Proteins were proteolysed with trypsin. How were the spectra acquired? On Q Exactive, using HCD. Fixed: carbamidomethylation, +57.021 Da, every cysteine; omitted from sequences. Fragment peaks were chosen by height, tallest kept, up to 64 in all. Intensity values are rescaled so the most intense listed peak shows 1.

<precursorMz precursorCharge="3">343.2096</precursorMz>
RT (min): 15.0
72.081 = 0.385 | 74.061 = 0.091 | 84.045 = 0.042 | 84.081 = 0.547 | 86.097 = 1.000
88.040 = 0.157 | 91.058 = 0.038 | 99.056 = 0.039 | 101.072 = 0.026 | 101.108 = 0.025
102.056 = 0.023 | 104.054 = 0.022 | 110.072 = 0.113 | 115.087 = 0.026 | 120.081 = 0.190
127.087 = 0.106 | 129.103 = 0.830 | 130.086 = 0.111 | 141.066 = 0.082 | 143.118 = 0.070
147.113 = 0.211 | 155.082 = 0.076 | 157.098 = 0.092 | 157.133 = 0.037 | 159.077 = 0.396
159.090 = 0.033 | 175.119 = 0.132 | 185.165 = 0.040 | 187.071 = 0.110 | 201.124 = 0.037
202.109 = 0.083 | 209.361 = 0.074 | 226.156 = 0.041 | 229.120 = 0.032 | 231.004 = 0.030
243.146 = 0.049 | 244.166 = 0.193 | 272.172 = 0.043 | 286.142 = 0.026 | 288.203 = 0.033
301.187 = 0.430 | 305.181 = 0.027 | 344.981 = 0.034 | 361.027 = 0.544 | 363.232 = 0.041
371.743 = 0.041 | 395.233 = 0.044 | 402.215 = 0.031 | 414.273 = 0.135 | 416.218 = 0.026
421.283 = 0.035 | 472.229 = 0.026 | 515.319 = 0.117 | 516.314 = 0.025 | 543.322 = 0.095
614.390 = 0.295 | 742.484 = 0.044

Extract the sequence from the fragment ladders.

With a charge of 3+, the precursor at m/z 343.2096 amounts to 1026.607 Da as a neutral molecule.

Starting from water plus a proton (19.018), the y series reads from the C-terminus:
y1 147.113: +128.095 = K
y2 244.166: +97.053 = P
y3 301.187: +57.021 = G
y4 414.273: +113.086 = L/I
y5 515.319: +101.046 = T
y6 614.390: +99.071 = V
y7 742.484: +128.094 = K
How far from the last y ion to MH+? 285.13 = possibly E + R, or V + W

The b ladder begins at 1.007 (a proton) and is read from the N-terminus:
b(n) 187.071: +186.064 = possibly W, or A + D, or E + G
b(n) 286.142: +99.071 = V

Combined: [186.064]VKVTLGPK. These steps give only the mass of each gap. L stands for leucine or isoleucine, which have the same mass.

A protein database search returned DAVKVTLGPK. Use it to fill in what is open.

186.064 Da is DA, whose residues add up to 186.064.
Total: 1026.607 Da calculated, 1026.607 Da from the precursor.

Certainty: 99%
Ions assigned: V immonium = 72.08, y1^2 = 74.06, K-NH3 immonium = 84.08, L/I immonium = 86.10, a1 = 88.04, K immonium = 101.11, int. GP-CO = 127.09, y1-H2O = 129.10, y1-NH3 = 130.09, y1 = 147.11, int. GP = 155.08, a2 = 159.08, b2 = 187.07, int. VT = 201.12, y2-H2O = 226.16, y2 = 244.17, b3 = 286.14, y3 = 301.19, y7-NH3^2 = 363.23, y7^2 = 371.74, y4 = 414.27, y8^2 = 421.28, y5 = 515.32, y6 = 614.39, y7 = 742.48